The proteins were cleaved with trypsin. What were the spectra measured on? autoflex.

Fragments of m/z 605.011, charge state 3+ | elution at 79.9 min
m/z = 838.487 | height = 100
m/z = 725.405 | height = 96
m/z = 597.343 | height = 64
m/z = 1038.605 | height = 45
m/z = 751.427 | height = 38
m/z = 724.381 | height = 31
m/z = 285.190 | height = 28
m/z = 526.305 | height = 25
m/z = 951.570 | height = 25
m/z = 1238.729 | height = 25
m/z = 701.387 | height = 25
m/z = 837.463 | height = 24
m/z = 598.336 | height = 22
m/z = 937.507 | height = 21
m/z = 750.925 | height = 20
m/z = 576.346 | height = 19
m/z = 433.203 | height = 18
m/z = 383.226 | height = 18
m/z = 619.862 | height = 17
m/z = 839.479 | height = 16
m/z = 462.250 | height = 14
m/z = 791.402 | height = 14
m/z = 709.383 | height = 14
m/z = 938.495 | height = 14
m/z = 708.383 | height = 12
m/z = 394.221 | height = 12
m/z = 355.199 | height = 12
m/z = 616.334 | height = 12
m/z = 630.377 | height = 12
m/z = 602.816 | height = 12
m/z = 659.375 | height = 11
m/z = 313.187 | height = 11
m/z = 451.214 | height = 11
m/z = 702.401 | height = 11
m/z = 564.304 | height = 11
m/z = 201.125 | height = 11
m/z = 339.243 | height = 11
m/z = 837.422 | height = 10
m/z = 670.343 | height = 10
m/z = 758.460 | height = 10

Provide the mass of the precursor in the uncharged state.
That works out to 1812.011 Da: (m/z − 1.00728) × 3.

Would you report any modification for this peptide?
No, nothing to report.

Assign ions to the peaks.
y4 (526.305) | y5 +A (597.343) | y6 +Q (725.405) | y7 +L (838.487) | y8 +L (951.570) | y9 +S (1038.605) | y10++ +L (576.346) | y11 +S (1238.729) | y11++ (619.862) | y12++ +Y (701.387) | y13++ +V (750.925) | b4 (313.187) | y6-NH3 (708.383) | a4 (285.190) | int(YSLS) (451.214)

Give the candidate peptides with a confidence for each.
AAGLVYSLSLLQATLHR
Match confidence: 99%

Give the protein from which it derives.
Dynactin subunit 1 (DCTN1, Q14203), residues 653 to 669.

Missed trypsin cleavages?
Zero.

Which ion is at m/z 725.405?
The signal at m/z 725.405 corresponds to y6, namely the last 6 residues (QATLHR), charge 1+.